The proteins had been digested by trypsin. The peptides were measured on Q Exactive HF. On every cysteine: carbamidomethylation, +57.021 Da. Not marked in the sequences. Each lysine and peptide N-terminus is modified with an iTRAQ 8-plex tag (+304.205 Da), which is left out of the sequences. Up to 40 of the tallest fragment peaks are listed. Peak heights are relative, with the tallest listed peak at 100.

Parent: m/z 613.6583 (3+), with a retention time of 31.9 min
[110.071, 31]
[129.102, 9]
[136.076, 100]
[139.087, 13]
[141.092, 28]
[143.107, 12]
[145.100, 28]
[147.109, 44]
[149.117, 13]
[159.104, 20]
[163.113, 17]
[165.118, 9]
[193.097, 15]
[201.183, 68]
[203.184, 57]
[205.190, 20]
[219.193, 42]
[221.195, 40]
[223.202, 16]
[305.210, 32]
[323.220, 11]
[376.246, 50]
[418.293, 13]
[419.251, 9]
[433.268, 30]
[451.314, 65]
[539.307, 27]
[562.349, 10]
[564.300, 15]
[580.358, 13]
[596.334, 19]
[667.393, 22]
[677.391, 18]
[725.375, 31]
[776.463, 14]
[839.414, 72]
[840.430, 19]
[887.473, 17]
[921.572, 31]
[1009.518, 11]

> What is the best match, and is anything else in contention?
AYGENIGYSEK, probability 0.99

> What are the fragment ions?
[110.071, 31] [?]
[129.102, 9] [?]
[136.076, 100] [imm Y]
[139.087, 13] [?]
[141.092, 28] [?]
[143.107, 12] [?]
[145.100, 28] [?]
[147.109, 44] [?]
[149.117, 13] [?]
[159.104, 20] [?]
[163.113, 17] [?]
[165.118, 9] [?]
[193.097, 15] [?]
[201.183, 68] [?]
[203.184, 57] [?]
[205.190, 20] [?]
[219.193, 42] [?]
[221.195, 40] [?]
[223.202, 16] [?]
[305.210, 32] [whole tag]
[323.220, 11] [?]
[376.246, 50] [b1]
[418.293, 13] [?]
[419.251, 9] [?]
[433.268, 30] [?]
[451.314, 65] [y1]
[539.307, 27] [b2]
[562.349, 10] [y2-H2O]
[564.300, 15] [?]
[580.358, 13] [y2]
[596.334, 19] [b3]
[667.393, 22] [y3]
[677.391, 18] [?]
[725.375, 31] [b4]
[776.463, 14] [?]
[839.414, 72] [b5]
[840.430, 19] [?]
[887.473, 17] [y5]
[921.572, 31] [?]
[1009.518, 11] [b7]

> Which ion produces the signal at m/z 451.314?
The signal at m/z 451.314 corresponds to y1, namely the last residue (K), charge 1+.